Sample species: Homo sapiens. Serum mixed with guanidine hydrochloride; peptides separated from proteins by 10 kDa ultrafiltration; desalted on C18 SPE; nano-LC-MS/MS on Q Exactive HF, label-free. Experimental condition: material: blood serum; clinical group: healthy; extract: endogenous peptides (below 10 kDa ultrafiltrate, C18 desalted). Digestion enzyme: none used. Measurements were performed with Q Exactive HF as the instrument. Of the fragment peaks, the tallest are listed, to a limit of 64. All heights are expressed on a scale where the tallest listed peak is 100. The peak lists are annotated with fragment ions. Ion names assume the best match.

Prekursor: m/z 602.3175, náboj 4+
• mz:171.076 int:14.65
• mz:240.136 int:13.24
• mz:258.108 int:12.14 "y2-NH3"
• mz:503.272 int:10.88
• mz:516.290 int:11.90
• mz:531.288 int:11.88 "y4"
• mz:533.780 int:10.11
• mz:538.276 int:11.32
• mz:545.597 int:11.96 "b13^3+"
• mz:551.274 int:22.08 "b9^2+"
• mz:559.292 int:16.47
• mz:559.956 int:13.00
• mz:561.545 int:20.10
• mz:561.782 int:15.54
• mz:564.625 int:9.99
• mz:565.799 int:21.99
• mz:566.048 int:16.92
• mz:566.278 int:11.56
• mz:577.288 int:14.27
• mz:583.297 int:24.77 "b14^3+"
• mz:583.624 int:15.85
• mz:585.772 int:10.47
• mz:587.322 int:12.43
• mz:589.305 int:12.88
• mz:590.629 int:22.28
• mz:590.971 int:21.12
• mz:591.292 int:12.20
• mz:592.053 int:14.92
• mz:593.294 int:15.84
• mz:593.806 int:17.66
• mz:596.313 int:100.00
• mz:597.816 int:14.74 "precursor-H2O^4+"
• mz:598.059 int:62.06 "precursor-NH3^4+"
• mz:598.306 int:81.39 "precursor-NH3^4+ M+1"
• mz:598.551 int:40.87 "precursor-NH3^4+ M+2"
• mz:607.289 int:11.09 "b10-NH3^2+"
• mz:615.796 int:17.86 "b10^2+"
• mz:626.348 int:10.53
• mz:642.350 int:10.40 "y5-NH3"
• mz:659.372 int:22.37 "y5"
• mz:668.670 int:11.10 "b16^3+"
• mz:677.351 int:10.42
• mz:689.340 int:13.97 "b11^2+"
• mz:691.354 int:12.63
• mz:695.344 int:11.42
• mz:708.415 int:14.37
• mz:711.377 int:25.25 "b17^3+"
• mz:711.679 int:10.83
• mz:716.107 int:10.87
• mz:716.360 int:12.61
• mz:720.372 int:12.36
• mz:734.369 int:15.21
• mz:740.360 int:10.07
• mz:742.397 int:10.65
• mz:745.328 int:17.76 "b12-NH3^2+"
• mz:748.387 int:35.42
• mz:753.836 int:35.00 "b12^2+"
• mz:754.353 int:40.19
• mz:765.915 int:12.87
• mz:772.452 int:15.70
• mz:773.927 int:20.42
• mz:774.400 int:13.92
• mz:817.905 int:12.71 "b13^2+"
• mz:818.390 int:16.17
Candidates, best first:
1) RRRGETESEEFEKLKQKQQ | very strong
Modifications: none | Formula: C100H168N34O35 | Theoretical neutral mass: 2405.2411 Da | Error: -0.1 ppm | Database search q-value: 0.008 | Protein's organism: Homo sapiens | Order taken from the database: R1-E9